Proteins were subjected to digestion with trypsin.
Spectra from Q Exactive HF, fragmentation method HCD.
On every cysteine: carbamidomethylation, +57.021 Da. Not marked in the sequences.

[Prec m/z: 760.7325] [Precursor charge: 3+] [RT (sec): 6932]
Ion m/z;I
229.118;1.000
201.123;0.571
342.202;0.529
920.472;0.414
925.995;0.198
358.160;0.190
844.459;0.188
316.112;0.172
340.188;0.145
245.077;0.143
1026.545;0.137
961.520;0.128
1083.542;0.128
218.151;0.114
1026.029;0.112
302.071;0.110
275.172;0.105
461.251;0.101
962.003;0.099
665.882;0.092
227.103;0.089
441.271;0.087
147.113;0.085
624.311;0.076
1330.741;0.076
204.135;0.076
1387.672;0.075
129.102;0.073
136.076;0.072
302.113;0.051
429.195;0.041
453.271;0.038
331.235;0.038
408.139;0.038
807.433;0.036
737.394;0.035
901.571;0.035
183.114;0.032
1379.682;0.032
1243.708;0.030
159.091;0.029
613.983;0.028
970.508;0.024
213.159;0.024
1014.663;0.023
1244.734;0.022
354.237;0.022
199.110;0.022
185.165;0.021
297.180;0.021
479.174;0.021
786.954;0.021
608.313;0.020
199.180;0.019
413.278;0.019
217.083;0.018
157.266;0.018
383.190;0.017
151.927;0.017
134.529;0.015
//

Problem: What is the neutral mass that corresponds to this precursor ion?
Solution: Neutral mass: 2279.176 Da; formula: (m/z − 1.00728) × 3.

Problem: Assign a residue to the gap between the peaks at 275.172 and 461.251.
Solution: gap=186.079; residue=tryptophan (W); residue mass=186.079

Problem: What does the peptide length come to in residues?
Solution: 20 residues long.

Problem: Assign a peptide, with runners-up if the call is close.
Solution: DILVPELIGDNHNILYWAGK, probability 0.90

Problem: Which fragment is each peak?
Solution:
m/z 147.113: y1
m/z 204.135: y2
m/z 275.172: y3
m/z 461.251: y4
m/z 624.311: y5
m/z 737.394: y6
m/z 608.313: y10 2+
m/z 1387.672: y12
m/z 807.433: y14 2+
m/z 920.472: y16 2+
m/z 1026.545: y18 2+
m/z 229.118: b2
m/z 342.202: b3
m/z 441.271: b4
m/z 129.102: y1-H2O
m/z 201.123: a2
m/z 413.278: a4
m/z 185.165: int. LV-CO
m/z 199.110: int. PE-CO
m/z 213.159: int. LV
m/z 227.103: int. PE
m/z 340.188: int. PEL
m/z 453.271: int. PELI
m/z 136.076: immonium Y
m/z 159.091: immonium W

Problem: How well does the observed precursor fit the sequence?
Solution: Calculation gives m/z 760.7389, hence an error of -8.5 ppm.

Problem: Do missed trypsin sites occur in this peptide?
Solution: The peptide contains none.

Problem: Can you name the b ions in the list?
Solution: b2, b3 and b4.

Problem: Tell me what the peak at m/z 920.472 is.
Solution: The peak at m/z 920.472 is y16 2+: the last 16 residues (PELIGDNHNILYWAGK), charge 2+.